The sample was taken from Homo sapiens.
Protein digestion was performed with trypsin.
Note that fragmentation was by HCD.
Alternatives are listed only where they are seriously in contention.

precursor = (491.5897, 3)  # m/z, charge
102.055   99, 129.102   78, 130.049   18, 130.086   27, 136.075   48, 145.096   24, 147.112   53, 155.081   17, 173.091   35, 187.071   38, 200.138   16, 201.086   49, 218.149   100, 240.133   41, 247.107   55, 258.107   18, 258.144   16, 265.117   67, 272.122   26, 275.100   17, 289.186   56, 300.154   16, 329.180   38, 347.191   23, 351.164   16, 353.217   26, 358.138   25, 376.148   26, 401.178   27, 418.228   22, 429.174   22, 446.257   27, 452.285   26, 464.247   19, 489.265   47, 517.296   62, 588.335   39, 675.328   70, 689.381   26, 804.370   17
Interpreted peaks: y1 (147.11); y2 (218.15); y3 (289.19); y3++ (145.10); y4 (418.23); y5 (489.27); y7 (675.33); y8 (804.37); b2 (258.14); y1-H2O (129.10); y1-NH3 (130.09); y2-H2O (200.14); b2-H2O (240.13); b3-H2O (353.22); b4-H2O (452.29); a1 (102.06); internal AE-CO (173.09); internal EG (187.07); internal AE (201.09); internal AEG (258.11); internal AEA (272.12)
Likeliest peptide: Q(+0.98)KIVQAEGEAEAAK
Posterior probability: 0.90
Other candidates: QKIVQ(+0.98)AEGEAEAAK, probability 0.05
Modifications: deamidation on Q1
Precursor mass error: -3.1 ppm
Source protein: Prohibitin-2 (PHB2, Q99623)
Position in protein: 223-236
Organism: Homo sapiens
Order not fixed by the main ion series: Q1-K2, I3-A6, G8-E9